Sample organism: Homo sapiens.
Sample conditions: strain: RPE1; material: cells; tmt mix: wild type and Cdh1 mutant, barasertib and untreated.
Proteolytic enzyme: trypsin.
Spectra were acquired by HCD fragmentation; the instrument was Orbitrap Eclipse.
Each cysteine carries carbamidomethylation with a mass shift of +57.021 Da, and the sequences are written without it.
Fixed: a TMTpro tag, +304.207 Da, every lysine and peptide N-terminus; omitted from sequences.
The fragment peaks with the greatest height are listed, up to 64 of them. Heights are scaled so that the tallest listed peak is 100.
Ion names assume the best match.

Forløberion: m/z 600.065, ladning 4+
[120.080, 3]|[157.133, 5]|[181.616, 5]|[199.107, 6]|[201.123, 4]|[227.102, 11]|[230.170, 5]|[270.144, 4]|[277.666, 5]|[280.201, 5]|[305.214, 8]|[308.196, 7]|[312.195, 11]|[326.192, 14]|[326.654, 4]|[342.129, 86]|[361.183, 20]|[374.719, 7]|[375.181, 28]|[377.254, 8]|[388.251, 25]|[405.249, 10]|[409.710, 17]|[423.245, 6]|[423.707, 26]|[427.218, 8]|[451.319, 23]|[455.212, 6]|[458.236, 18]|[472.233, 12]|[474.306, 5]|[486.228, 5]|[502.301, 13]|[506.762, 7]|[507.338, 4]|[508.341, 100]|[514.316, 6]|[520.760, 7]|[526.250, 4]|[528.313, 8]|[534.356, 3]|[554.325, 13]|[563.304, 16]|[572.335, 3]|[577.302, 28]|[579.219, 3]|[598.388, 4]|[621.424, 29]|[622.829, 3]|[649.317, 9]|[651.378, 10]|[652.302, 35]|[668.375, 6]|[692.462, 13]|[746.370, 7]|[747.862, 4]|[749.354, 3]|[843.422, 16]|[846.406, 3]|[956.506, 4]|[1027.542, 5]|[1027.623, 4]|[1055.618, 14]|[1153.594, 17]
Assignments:
mz,ion
451.319,y1 +K
508.341,y2 +G
621.424,y3 +L
692.462,y4 +A
956.506,y15(2+)
486.228,b1 +T[+79.9663]
652.302,b3-H3PO4
749.354,b4-H3PO4
846.406,b5-H3PO4
1153.594,b8-H3PO4
458.236,a1
308.196,internal-PPI
342.129,internal-PED
405.249,internal-PPPI
455.212,internal-IPED
502.301,internal-PPPPI
526.250,internal-PEDIA
649.317,internal-PPIPED
305.214,tag ion
Possible peptides: {"T[+79.9663]PS[+79.9663]PPPPIPEDIALGK": "99%"}
PTMs: phosphorylation on T1 and phosphorylation on S3 | Monoisotopic mass: 2396.2291 Da | Intensity explained: 48% | Cleavages seen: 5 of 15 | From protein: Zinc finger CCCH domain-containing protein 13 (ZC3H13, Q5T200) | Position in protein: 263-278 | Observed mass: 2396.231 Da | Residues whose order the peaks leave open: P2-I12